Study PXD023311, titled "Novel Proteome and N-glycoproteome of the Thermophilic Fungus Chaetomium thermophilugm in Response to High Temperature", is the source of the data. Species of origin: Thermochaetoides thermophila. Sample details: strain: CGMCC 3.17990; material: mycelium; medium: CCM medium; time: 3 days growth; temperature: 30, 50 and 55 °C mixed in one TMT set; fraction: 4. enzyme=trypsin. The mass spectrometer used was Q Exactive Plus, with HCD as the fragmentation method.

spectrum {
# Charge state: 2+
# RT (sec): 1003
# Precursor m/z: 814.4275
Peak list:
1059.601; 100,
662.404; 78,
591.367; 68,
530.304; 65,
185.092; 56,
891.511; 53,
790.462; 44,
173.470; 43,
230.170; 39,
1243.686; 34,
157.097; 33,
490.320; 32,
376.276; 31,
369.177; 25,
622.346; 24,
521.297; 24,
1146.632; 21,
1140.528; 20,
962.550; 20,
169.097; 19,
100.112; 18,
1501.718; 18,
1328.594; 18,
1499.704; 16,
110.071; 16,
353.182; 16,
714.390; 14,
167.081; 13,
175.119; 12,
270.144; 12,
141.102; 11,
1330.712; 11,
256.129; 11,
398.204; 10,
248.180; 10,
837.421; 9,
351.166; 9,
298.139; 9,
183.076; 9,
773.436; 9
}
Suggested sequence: [Acetyl]-SAPSPSPATQATNK[TMT6plex] - firm, 99%
Modifications: acetylation on the N-terminus and a TMT 6/10/11-plex tag on K14
Chemical formula: C66[13C]4H115N18[15N]O25
Monoisotopic mass: 1626.8416 Da
Precursor mass error: -0.7 ppm
Protein: Cystathionine beta-lyase (CTHT_0034240, G0S655)
Location: 2-15
Measured neutral mass: 1626.840 Da
Residues whose order the peaks leave open: S1-A2
Annotation: 1059.601 (y8) | 662.404 (y4) | 591.367 (y3) | 530.304 (y8^2) | 185.092 (PS internal) | 891.511 (y6) | 790.462 (y5) | 230.170 (whole tag) | 1243.686 (y10) | 157.097 (PS-CO internal) | 490.320 (y2) | 376.276 (y1) | 369.177 (PSPS internal) | 622.346 (y10^2) | 521.297 (y8-H2O^2) | 1146.632 (y9) | 962.550 (y7) | 169.097 (AP internal) | 353.182 (APSP internal) | 714.390 (y12^2) | 167.081 (PS-H2O internal) | 270.144 (a3) | 141.102 (AP-CO internal) | 1330.712 (y11) | 256.129 (APS internal) | 398.204 (PATQ internal) | 298.139 (b3) | 183.076 (b2-H2O) | 773.436 (y5-NH3)